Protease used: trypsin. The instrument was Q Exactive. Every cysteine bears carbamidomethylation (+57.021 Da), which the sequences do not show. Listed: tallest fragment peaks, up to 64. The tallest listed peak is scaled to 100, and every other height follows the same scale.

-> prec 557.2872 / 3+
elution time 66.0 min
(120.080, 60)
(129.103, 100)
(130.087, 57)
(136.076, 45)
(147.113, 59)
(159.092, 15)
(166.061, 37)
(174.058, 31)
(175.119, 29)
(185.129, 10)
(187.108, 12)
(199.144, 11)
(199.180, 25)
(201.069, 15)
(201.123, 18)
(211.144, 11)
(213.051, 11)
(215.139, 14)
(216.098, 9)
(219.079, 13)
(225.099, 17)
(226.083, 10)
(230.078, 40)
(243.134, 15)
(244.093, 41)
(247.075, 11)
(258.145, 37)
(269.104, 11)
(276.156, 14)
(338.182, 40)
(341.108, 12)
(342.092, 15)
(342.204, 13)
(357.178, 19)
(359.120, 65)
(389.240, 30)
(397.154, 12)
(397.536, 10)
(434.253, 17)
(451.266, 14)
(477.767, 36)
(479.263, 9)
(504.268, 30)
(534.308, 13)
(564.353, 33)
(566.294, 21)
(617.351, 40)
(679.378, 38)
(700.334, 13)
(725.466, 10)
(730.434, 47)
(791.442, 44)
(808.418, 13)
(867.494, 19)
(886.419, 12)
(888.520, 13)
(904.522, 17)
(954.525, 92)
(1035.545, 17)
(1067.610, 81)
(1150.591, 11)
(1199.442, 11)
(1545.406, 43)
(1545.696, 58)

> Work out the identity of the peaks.
y1 at 147.113, y2 at 276.156, y3 at 389.240, y4 at 504.268, y5 at 617.351, y6 at 730.434, y7 at 867.494, y7++ at 434.253, y8 at 954.525, y8++ at 477.767, y9 at 1067.610, y9++ at 534.308, b2 at 247.075, y1-H2O at 129.103, y1-NH3 at 130.087, y2-H2O at 258.145, a2 at 219.079, int. LSH at 338.182, int. DNE-H2O at 341.108, int. LID at 342.204, int. NEI at 357.178, int. DNE at 359.120, int. ILSH at 451.266, int. HLID at 479.263

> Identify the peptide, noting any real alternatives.
MDNEILSHLIDIEK
How sure: very high

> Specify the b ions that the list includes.
b2.

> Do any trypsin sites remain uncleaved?
Zero missed sites.